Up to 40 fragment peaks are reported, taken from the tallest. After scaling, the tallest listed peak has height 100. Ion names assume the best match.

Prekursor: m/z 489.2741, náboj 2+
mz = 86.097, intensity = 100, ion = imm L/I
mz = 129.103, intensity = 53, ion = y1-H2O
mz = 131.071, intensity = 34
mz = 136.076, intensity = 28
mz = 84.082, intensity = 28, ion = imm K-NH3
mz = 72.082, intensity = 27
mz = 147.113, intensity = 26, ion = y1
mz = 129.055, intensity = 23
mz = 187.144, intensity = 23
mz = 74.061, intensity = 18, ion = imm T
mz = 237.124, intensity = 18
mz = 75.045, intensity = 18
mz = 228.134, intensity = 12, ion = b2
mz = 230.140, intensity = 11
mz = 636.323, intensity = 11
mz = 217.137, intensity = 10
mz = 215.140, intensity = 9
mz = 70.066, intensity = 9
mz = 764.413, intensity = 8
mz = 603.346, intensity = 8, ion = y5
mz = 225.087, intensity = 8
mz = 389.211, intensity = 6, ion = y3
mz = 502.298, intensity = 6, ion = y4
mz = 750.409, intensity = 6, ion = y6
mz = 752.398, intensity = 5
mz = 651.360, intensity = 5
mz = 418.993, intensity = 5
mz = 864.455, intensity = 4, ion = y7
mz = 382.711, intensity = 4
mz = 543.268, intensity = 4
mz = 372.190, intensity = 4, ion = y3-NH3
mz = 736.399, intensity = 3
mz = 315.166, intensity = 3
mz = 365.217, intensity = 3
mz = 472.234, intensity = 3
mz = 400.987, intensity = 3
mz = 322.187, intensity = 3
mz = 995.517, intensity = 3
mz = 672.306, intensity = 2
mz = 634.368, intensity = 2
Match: INFTINQK (confidence 0.99)
Intensity explained: 49%
From protein: AMMECR1 domain-containing protein (PF3D7_1333400, C0H5F2)
Taxon: Plasmodium falciparum
Neutral mass: 976.534 Da
Residues the ladder does not order: N6-Q7

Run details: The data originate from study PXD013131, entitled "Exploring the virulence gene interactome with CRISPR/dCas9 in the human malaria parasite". Origin (species): Plasmodium falciparum 3D7. The study identifies proteins associated with var virulence gene regulatory elements in Plasmodium falciparum by targeting a tagged, catalytically inactive Cas9 to var promoters or introns, cross-linking, and immunoprecipitating chromatin for label-free proteomics. A non-targeted dCas9 strain served as background control, with replicate immunoprecipitations per strain. Sample details: strain: 3D7. The enzyme used for digestion was trypsin. Precursors were fragmented using HCD; instrument: Q Exactive HF-X.